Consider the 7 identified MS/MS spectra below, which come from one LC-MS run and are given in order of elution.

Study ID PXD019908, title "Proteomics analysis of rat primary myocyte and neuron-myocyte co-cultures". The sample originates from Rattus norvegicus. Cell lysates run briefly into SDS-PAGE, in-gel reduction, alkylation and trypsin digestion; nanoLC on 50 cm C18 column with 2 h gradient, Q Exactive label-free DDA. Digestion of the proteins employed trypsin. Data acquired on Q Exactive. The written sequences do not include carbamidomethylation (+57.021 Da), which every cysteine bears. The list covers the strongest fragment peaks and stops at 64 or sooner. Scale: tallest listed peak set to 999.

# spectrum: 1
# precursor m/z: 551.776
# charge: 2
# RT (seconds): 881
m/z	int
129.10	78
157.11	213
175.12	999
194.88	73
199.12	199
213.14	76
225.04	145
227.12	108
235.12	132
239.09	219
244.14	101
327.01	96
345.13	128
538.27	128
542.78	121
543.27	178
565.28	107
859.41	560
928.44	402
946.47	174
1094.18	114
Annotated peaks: y1+ 175.12, y4+ 538.27, y7+ 859.41, b2+ 244.14, b5+ 565.28, b8+ 928.44, y1-H2O+ 157.11, b2-NH3+ 227.12, parent-H2O++ 542.78, parent-NH3++ 543.27, int. PH 235.12
Candidate: RSPHSPHER
Estimated confidence: 90%
Other possibilities: none in contention
Modifications: none; Formula: C45H71N19O14; Order taken from the database: R1-S2, P3-S5, P6-E8

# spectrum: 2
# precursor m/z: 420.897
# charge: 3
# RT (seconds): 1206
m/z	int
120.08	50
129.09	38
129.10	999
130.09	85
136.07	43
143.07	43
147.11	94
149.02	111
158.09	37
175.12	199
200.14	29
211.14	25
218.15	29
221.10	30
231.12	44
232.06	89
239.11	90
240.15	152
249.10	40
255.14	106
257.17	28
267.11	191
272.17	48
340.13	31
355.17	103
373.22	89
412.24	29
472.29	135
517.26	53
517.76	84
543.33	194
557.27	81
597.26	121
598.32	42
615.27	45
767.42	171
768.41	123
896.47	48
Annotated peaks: y1+ 175.12, y2+ 272.17, y3+ 373.22, y4+ 472.29, y5+ 543.33, y7+ 767.42, y8+ 896.47, y9++ 517.26, y1-NH3+ 158.09, y2-NH3+ 255.14, b2-NH3+ 211.14
Candidate: VKHESHAVTPR
Estimated confidence: 99%
Other possibilities: none in contention
Modifications: none; Formula: C54H89N19O16; Order taken from the database: V1-K2, S5-H6

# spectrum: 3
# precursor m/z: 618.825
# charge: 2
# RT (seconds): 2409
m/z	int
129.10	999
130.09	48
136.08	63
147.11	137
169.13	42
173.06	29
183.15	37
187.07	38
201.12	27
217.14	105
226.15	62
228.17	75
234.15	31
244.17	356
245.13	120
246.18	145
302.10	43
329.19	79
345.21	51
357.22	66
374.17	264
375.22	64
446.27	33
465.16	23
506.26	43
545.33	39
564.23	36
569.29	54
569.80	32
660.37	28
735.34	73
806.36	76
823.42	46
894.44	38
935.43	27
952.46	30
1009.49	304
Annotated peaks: y1+ 147.11, y2+ 244.17, y3+ 345.21, y4+ 446.27, y5+ 545.33, y6+ 660.37, y7+ 823.42, y8+ 952.46, y9+ 1009.49, y10++ 569.29, b2+ 228.17, y1-H2O+ 129.10, y1-NH3+ 130.09, y2-H2O+ 226.15, y8-NH3+ 935.43, int. GEYD 465.16, imm. Y 136.08
Candidate: VKGEYDVTTPK
Estimated confidence: 99%
Other possibilities: none in contention
Modifications: none; Formula: C55H89N13O19; Order taken from the database: none

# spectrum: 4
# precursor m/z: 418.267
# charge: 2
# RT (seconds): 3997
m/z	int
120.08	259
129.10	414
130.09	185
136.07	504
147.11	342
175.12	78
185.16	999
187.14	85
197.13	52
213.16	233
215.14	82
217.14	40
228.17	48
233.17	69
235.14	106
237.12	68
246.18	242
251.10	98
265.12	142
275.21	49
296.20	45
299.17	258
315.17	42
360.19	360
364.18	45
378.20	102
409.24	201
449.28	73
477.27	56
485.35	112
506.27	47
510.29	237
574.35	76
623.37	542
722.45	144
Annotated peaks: y1+ 147.11, y2+ 246.18, y3+ 409.24, y4+ 510.29, y5+ 623.37, y6+ 722.45, b2+ 213.16, y1-H2O+ 129.10, y1-NH3+ 130.09, y2-H2O+ 228.17, a2+ 185.16, int. LT-CO 187.14, int. LT-H2O 197.13, int. LT 215.14, int. TY-CO 237.12, int. TY 265.12, int. TYV 364.18, int. VLTY 477.27, imm. Y 136.07
Candidate: LVLTYVK
Estimated confidence: 99%
Other possibilities: none in contention
Modifications: none; Formula: C41H70N8O10; Order taken from the database: none

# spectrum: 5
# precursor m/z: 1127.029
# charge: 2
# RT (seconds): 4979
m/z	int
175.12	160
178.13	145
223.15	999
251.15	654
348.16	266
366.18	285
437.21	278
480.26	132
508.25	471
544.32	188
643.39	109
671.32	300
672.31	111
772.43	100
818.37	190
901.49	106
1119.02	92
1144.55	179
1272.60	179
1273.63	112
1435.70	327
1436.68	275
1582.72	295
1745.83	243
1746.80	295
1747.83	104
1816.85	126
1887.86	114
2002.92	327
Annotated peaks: y1+ 175.12, y5+ 544.32, y6+ 643.39, y7+ 772.43, y8+ 901.49, y10+ 1144.55, y11+ 1272.60, y12+ 1435.70, y13+ 1582.72, y14+ 1745.83, y15+ 1816.85, y16+ 1887.86, y17+ 2002.92, b2+ 251.15, b3+ 366.18, b4+ 437.21, b5+ 508.25, b6+ 671.32, b7+ 818.37, b3-H2O+ 348.16, a2+ 223.15, a5+ 480.26
Candidate: HIDAAYFYQNEEEVGQALR
Estimated confidence: 99%
Other possibilities: none in contention
Modifications: none; Formula: C100H145N27O33; Order taken from the database: H1-I2, N10-E11, G15-L18

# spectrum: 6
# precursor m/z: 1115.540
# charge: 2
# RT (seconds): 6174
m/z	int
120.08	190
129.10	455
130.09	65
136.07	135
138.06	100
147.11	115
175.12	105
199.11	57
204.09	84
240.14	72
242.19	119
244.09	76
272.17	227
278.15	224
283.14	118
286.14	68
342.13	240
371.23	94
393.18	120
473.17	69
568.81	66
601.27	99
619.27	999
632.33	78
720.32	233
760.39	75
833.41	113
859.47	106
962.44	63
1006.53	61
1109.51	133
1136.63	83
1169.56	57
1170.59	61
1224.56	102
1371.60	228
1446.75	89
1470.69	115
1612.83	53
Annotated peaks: y1+ 147.11, y2+ 278.15, y3+ 393.18, y5+ 619.27, y6+ 720.32, y7+ 833.41, y8+ 962.44, y9+ 1109.51, y10+ 1224.56, y11+ 1371.60, y12+ 1470.69, b2+ 242.19, b3+ 371.23, b5+ 632.33, b6+ 760.39, b7+ 859.47, b8+ 1006.53, y1-H2O+ 129.10, y1-NH3+ 130.09, y5-H2O+ 601.27, int. TP 199.11, int. EN 244.09, int. PED 342.13, imm. F 120.08
Candidate: IKENFQVFDFELTPEDMK
Estimated confidence: 99%
Other possibilities: none in contention
Modifications: none; Formula: C102H152N22O32S; Order taken from the database: I1-K2, N4-F5, P14-E15

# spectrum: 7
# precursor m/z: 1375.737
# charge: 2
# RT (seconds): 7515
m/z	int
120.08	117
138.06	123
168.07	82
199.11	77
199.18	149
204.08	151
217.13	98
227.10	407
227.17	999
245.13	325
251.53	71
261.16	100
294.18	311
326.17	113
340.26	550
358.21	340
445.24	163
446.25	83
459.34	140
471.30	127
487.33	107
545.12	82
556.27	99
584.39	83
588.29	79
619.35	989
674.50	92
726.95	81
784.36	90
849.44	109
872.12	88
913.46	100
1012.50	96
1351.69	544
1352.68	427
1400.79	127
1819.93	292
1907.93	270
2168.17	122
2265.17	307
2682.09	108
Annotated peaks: y2+ 294.18, y5+ 619.35, y7+ 849.44, y8+ 1012.50, y11+ 1351.69, y15+ 1819.93, b2+ 227.17, b3+ 340.26, b4+ 487.33, b5+ 584.39, a2+ 199.18, a4+ 459.34, int. PE-CO 199.11, int. FP-CO 217.13, int. PE 227.10, int. FP 245.13, int. LF 261.16, int. PEV 326.17, int. LFP 358.21, int. LLFP 471.30, imm. F 120.08
Candidate: LLLFPFLSPQKDPEIYTEPEVFK
Estimated confidence: 90%
Other possibilities: none in contention
Modifications: none; Formula: C134H200N26O36; Order taken from the database: F6-S8, P9-D12, P13-I15, T17-E18, P19-V21, F22-K23